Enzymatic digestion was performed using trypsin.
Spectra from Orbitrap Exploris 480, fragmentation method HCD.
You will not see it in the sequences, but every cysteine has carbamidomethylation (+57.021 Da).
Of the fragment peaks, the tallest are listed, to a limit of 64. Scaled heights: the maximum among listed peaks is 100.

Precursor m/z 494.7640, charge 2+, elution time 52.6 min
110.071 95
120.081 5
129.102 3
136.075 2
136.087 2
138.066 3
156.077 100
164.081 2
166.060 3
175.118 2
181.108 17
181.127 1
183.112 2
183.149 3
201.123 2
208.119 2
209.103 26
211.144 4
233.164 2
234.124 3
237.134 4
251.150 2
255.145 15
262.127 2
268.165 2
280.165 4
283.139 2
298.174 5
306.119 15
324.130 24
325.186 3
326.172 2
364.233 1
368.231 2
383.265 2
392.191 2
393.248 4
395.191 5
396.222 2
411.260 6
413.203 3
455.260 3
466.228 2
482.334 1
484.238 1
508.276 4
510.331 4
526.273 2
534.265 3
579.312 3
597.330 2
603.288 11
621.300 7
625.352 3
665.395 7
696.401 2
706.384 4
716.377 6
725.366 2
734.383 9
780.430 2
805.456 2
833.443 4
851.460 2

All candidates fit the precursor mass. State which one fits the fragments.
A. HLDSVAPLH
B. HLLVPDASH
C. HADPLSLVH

Option C. Matched b and y ion counts: 4 for A, 5 for B and 13 for C.

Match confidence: high, 99%
Assigned peaks:
| m/z | ion |
|---|---|
| 110.071 | Imm-H |
| 138.066 | y1-18 |
| 156.077 | y1 |
| 181.108 | a2 |
| 183.112 | internal LS-18 |
| 183.149 | internal PL-28 |
| 201.123 | internal LS |
| 209.103 | b2 |
| 211.144 | internal PL |
| 237.134 | y2-18 |
| 255.145 | y2 |
| 280.165 | internal PLS-18 |
| 298.174 | internal PLS |
| 306.119 | b3-18 |
| 324.130 | b3 |
| 326.172 | internal DPL |
| 368.231 | y3 |
| 411.260 | internal PLSL |
| 413.203 | internal DPLS |
| 455.260 | y4 |
| 510.331 | internal PLSLV |
| 534.265 | b5 |
| 603.288 | b6-18 |
| 621.300 | b6 |
| 665.395 | y6 |
| 706.384 | a7 |
| 716.377 | b7-18 |
| 734.383 | b7 |
| 780.430 | y7 |
| 805.456 | a8 |
| 833.443 | b8 |
| 851.460 | y8 |